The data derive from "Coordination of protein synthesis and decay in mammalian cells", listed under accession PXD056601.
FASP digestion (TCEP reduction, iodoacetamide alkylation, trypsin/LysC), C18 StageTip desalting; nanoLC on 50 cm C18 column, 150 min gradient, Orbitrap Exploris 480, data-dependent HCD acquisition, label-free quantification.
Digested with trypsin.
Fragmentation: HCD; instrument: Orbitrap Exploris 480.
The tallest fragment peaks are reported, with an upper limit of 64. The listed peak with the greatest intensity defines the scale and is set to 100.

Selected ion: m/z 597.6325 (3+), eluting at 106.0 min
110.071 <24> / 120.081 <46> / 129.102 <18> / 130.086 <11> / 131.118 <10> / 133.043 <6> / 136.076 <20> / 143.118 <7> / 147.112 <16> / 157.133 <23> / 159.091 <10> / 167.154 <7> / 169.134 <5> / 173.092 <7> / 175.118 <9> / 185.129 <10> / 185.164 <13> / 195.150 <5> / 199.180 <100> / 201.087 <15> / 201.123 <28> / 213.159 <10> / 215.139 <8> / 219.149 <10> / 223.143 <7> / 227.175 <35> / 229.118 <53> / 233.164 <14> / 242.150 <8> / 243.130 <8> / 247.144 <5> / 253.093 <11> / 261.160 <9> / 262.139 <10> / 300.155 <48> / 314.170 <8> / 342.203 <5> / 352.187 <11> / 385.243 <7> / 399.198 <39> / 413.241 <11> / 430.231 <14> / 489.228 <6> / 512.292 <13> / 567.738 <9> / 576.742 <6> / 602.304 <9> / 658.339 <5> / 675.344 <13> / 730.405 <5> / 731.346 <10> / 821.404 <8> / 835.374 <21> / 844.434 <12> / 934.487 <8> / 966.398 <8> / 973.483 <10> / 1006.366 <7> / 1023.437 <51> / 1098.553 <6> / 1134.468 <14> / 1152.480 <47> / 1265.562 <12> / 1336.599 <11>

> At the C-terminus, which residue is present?
K = lysine.

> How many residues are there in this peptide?
A total of 15 residues.

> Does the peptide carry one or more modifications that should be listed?
Yes, specifically carbamidomethylation on C10.

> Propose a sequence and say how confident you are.
IIVEAIEGMC[Carbamidomethyl]YLHDK - high

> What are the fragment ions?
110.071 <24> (immonium H) / 120.081 <46> (n/a) / 129.102 <18> (y1-H2O) / 130.086 <11> (y1-NH3) / 131.118 <10> (n/a) / 133.043 <6> (immonium C(cam)) / 136.076 <20> (immonium Y) / 143.118 <7> (n/a) / 147.112 <16> (y1) / 157.133 <23> (AI-CO internal) / 159.091 <10> (n/a) / 167.154 <7> (n/a) / 169.134 <5> (n/a) / 173.092 <7> (EA-CO internal) / 175.118 <9> (n/a) / 185.129 <10> (AI internal) / 185.164 <13> (IV-CO internal) / 195.150 <5> (n/a) / 199.180 <100> (a2) / 201.087 <15> (EA internal) / 201.123 <28> (VE-CO internal) / 213.159 <10> (IV internal) / 215.139 <8> (n/a) / 219.149 <10> (n/a) / 223.143 <7> (n/a) / 227.175 <35> (b2) / 229.118 <53> (VE internal) / 233.164 <14> (n/a) / 242.150 <8> (n/a) / 243.130 <8> (n/a) / 247.144 <5> (n/a) / 253.093 <11> (HD internal) / 261.160 <9> (n/a) / 262.139 <10> (y2) / 300.155 <48> (VEA internal) / 314.170 <8> (EAI internal) / 342.203 <5> (IVE internal) / 352.187 <11> (n/a) / 385.243 <7> (n/a) / 399.198 <39> (y3) / 413.241 <11> (IVEA internal) / 430.231 <14> (n/a) / 489.228 <6> (n/a) / 512.292 <13> (n/a) / 567.738 <9> (y9-H2O++) / 576.742 <6> (y9++) / 602.304 <9> (n/a) / 658.339 <5> (n/a) / 675.344 <13> (y5) / 730.405 <5> (n/a) / 731.346 <10> (n/a) / 821.404 <8> (n/a) / 835.374 <21> (y6) / 844.434 <12> (n/a) / 934.487 <8> (n/a) / 966.398 <8> (n/a) / 973.483 <10> (n/a) / 1006.366 <7> (n/a) / 1023.437 <51> (y8) / 1098.553 <6> (n/a) / 1134.468 <14> (y9-H2O) / 1152.480 <47> (y9) / 1265.562 <12> (y10) / 1336.599 <11> (y11)
Further peaks fit a co-eluting peptide: LFLYDLPEGK, 2+, precursor 597.82. Ions: b2 (261.160), y4 (430.231), y6 (658.339), y7 (821.404), y8 (934.487)